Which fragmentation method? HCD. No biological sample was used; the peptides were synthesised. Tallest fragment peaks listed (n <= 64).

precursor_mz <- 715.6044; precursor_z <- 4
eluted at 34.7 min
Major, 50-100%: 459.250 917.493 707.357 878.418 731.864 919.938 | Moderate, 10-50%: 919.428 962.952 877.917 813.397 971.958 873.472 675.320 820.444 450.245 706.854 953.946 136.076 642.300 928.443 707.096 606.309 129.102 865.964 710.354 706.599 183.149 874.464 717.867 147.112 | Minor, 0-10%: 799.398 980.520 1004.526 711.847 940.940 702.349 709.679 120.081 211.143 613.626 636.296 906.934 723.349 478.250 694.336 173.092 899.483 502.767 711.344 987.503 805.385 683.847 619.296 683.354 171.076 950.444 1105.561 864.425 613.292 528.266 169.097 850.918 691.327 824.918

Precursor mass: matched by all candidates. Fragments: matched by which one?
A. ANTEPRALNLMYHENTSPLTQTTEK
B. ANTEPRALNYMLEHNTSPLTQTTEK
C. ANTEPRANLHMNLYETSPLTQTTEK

C. The number of matched b and y ions is 14 for A, 14 for B and 16 for C.

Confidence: 98%
Fragment annotation:
- y1, 147.112
- y4, 478.250
- y5, 606.309
- y6, 707.357
- y7, 820.444
- y8, 917.493
- y8(2+), 459.250
- y9, 1004.526
- y9(2+), 502.767
- b12(2+), 675.320
- b13(2+), 731.864
- b14(2+), 813.397
- b15(2+), 877.917
- b16(2+), 928.443
- b16(3+), 619.296
- b17(2+), 971.958
- y1-18, 129.102
- y8-18, 899.483
- y8-18(2+), 450.245
- y9-17, 987.503
- b7-17, 723.349
- b16-18(2+), 919.428
- b17-18(2+), 962.952
- parent-17(4+), 711.344
- PL-28 internal, 183.149
- PL internal, 211.143
- immonium Y, 136.076
- b15(2+) M+1, 878.418
- b16-18(2+) M+1, 919.938